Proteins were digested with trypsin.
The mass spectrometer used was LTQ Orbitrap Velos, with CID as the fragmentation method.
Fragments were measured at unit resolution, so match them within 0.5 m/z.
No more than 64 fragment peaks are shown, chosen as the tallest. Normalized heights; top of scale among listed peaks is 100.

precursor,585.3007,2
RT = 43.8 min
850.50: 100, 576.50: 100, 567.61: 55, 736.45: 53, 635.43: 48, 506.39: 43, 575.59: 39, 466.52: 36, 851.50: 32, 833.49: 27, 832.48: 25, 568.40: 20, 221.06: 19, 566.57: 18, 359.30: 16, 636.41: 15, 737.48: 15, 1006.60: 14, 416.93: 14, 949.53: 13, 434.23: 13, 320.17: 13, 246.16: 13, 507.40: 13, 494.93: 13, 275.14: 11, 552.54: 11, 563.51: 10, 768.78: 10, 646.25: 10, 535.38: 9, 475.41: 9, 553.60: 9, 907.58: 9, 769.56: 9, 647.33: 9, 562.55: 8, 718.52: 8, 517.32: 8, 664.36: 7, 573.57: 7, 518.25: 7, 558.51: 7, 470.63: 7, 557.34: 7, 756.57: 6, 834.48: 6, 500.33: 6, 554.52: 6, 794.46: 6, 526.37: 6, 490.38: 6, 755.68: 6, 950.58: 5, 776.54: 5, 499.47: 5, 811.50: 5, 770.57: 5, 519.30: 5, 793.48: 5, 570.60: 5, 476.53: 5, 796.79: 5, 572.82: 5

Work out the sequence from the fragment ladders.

The precursor has m/z 585.3007 and charge 2+, which gives a neutral mass of 1168.587 Da.

y ions, from the C-terminus, starting at water plus a proton (19.018):
y2 246.16: +227.14 = possibly A + R, or K/Q + V, or L/I + N (order not shown)
y3 359.30: +113.14 = L/I
y4 506.39: +147.09 = F
y5 635.43: +129.04 = E
y6 736.45: +101.02 = T
y7 850.50: +114.05 = N
y8 949.53: +99.03 = V
y9 1006.60: +57.07 = G
Whole peptide (MH+) minus the last y ion: 162.99 = Y

b ladder as read from the N-terminus, with a proton (1.007) as the base:
b2 221.06: +220.05 = possibly G + Y (order not shown)
b3 320.17: +99.11 = V
b4 434.23: +114.06 = N
b5 535.38: +101.15 = T
b6 664.36: +128.98 = E
b7 811.50: +147.14 = F
Last b ion to whole peptide (MH+, less water): 340.08 = a gap, not read here

These steps get as far as YGVNTEFL{227.14}, leaving the gaps open. L is written for L/I.

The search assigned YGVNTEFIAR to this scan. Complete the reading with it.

227.14 Da is AR, whose residues add up to 227.138.
Peptide mass: 1168.588 Da (calculated).

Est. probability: 0.99
Fragment ions:
- 246.16: y2
- 359.30: y3
- 506.39: y4
- 635.43: y5
- 736.45: y6
- 850.50: y7
- 949.53: y8
- 475.41: y8++
- 1006.60: y9
- 221.06: b2
- 320.17: b3
- 434.23: b4
- 535.38: b5
- 664.36: b6
- 811.50: b7
- 832.48: y7-H2O
- 833.49: y7-NH3
- 416.93: y7-H2O++
- 494.93: y9-H2O++
- 517.32: b5-H2O
- 646.25: b6-H2O
- 793.48: b7-H2O
- 794.46: b7-NH3
- 576.50: prec-H2O++
- 507.40: y4 iso1
- 636.41: y5 iso1
- 737.48: y6 iso1
- 834.48: y7-NH3 iso1
- 851.50: y7 iso1
- 950.58: y8 iso1